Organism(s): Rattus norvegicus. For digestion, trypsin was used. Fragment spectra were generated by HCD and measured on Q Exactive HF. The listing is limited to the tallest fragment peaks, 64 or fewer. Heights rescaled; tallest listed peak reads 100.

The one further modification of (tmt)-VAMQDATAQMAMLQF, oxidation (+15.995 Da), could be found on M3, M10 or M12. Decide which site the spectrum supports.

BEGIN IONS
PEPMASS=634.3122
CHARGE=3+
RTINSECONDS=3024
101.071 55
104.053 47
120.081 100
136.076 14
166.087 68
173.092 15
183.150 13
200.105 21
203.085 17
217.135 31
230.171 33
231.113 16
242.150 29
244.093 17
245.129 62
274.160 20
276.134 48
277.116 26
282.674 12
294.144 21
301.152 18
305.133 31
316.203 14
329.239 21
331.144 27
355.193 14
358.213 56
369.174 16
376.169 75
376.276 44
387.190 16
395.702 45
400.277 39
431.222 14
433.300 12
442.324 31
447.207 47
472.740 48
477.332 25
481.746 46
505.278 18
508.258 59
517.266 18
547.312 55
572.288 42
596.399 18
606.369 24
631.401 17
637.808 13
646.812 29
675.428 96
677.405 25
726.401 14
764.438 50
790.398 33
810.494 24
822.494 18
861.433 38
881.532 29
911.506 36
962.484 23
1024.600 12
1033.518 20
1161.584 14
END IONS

Localization to M3 is in line with b3 at 547.312, b5 at 790.398 and b6 at 861.433; localization to M10 is not. Looking at b3 at 547.312, b5 at 790.398 and b6 at 861.433, the match is with M3, not with M12. The site turns out to be M3: (tmt)-VAM(ox)QDATAQMAMLQF.

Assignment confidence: very high
Interpreted peaks:
- F immonium, 120.08
- y1, 166.09
- Q immonium, 101.07
- b3, 547.31
- y2-H2O, 276.13
- M immonium, 104.05
- internal MAML, 447.21
- b2, 400.28
- b6, 861.43
- cleaved tag, 230.17
- b5, 790.40
- internal AQM, 331.14
- y2-NH3, 277.12
- b7, 962.48
- y2, 294.14
- b1, 329.24
- b8, 1033.52
- internal TAQ, 301.15
- b5-CH4SO, 726.40
- b9, 1161.58